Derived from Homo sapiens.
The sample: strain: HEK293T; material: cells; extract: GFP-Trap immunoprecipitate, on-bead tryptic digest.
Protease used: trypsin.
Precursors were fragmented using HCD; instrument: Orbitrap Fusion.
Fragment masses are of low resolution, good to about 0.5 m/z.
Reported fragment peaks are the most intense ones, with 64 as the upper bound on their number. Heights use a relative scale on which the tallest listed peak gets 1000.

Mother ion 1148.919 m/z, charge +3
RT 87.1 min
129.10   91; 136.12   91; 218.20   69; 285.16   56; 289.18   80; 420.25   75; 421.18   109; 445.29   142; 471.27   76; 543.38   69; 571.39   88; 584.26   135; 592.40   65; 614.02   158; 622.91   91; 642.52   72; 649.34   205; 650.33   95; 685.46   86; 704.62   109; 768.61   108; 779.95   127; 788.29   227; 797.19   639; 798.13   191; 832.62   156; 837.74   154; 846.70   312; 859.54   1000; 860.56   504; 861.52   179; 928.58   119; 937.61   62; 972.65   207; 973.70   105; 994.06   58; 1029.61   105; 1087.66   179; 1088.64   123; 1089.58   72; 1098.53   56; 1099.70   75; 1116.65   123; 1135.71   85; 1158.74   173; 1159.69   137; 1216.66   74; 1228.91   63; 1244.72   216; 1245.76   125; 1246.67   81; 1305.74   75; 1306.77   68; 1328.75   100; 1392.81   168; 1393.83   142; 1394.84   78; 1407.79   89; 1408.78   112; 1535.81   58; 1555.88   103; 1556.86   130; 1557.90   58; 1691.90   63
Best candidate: SGLGRITENTSQYQGVVVYSM(+15.99)ADIPLGFGVAAK (very high, 99%)
Elemental formula: C152H242N40O49S | Calculated monoisotopic mass: 3443.7395 Da | Share of listed intensity explained: 73% | Bonds covered: 23 of 32 | Taxon: Homo sapiens | Neutral mass: 3443.735 Da
Annotated peaks:
- 129.10: y1-H2O
- 136.12: imm(Y)
- 218.20: y2
- 289.18: y3
- 445.29: y5
- 471.27: b5
- 584.26: b6
- 592.40: y6
- 622.91: b12++
- 649.34: y7
- 650.33: y7 M+1
- 685.46: b7
- 704.62: b13++
- 768.61: b14++
- 797.19: b15++
- 837.74: b16-H2O++
- 846.70: b16++
- 859.54: y9
- 860.56: y9 M+1
- 928.58: b9
- 972.65: y10
- 973.70: y10 M+1
- 1029.61: b10
- 1087.66: y11
- 1098.53: b11-H2O
- 1099.70: b11-NH3
- 1116.65: b11
- 1158.74: y12
- 1159.69: y12 M+1
- 1216.66: a12
- 1244.72: b12
- 1245.76: b12 M+1
- 1305.74: y13
- 1306.77: y13 M+1
- 1392.81: y14
- 1393.83: y14 M+1
- 1407.79: b13
- 1535.81: b14
- 1555.88: y15
- 1556.86: y29-H2O++
- 1691.90: b16